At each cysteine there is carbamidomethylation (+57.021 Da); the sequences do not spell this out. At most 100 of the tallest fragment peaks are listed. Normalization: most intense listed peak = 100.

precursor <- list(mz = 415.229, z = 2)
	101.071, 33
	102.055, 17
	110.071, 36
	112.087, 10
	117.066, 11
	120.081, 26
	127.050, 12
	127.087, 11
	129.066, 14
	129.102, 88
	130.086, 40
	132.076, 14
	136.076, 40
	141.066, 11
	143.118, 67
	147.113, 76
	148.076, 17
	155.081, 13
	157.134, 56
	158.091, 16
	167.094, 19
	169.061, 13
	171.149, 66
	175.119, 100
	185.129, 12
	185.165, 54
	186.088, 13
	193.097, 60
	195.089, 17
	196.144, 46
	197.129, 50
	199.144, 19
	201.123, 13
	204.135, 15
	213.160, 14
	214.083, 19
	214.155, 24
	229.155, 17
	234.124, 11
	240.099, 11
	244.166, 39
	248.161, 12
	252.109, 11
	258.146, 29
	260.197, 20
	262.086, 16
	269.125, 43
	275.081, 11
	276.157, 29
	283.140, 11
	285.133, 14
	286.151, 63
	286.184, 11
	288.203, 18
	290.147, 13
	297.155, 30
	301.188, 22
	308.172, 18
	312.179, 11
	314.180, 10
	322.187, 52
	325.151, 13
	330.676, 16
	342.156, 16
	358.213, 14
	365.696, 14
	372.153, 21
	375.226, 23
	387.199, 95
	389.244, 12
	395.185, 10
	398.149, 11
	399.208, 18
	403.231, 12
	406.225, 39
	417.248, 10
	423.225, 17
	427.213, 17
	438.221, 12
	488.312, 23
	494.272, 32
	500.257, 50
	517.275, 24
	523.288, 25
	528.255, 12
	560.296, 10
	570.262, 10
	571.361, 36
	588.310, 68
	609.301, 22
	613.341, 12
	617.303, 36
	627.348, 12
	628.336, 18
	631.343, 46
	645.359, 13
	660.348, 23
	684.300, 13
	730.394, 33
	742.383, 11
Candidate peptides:
1. QIANIDR | strong
PTMs: none; Molecular formula: C34H60N12O12; Calculated mass: 828.4454 Da; Matched intensity: 14%; Bond coverage: 5 of 6; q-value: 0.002; Residues the ladder does not order: Q1-I2
Assignments:
175.119 → y(1)
290.147 → y(2)
403.231 → y(3)
517.275 → y(4)
588.310 → y(5)
158.091 → y(1)-NH3
523.288 → b(5)-NH3
101.071 → a(1)
214.155 → a(2)
406.225 → prec-H2O^2
112.087 → Imm-R-NH3

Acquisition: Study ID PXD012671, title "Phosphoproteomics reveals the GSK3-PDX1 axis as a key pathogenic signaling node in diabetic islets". The study covers Homo sapiens and Mus musculus. Conditions of this sample: material: pancreatic islets. The protein sample was treated with trypsin for digestion. MS/MS on Q Exactive, fragmentation by HCD.